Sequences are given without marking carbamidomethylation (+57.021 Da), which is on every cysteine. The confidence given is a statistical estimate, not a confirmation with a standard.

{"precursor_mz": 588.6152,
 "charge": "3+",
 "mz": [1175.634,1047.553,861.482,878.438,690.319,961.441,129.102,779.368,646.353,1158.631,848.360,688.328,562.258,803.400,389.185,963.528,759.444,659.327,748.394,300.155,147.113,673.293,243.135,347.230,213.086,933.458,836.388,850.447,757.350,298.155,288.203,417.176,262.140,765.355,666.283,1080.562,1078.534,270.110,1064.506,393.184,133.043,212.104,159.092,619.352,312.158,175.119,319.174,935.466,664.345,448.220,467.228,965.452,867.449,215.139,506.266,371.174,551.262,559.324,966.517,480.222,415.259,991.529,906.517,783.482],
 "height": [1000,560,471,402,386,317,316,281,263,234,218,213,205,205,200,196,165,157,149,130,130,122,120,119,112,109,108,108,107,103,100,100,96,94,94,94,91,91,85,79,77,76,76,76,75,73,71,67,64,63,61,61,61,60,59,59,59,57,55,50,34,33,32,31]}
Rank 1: MRDWVCLIQNESGR
How sure: confident, 99%
Elemental formula: C73H118N24O23S2
Precursor mass error: -0.3 ppm
Backbone bonds with an ion: 8 of 13
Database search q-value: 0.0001
Neutral mass: 1762.824 Da
Order not fixed by the main ion series: M1-V5, S12-G13
Fragment annotation:
mz,ion
690.32,y6
961.44,b7
848.36,b6
688.33,b5
562.26,y5
803.40,y7
673.29,y6-NH3
133.04,immonium C(cam)
159.09,immonium W
175.12,y1
319.17,y3
448.22,y4

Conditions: Species listed for the study: Spodoptera frugiperda and Trichoplusia ni. Experimental condition: strain: High Five; material: cells; extract: tryptic peptides, high pH reversed-phase prefractionated; method: MaxQuant Andromeda peak list, HCD FTMS. The proteins underwent trypsin digestion. Multiply charged fragments may be listed at their singly charged m/z, since the data were charge-deconvoluted.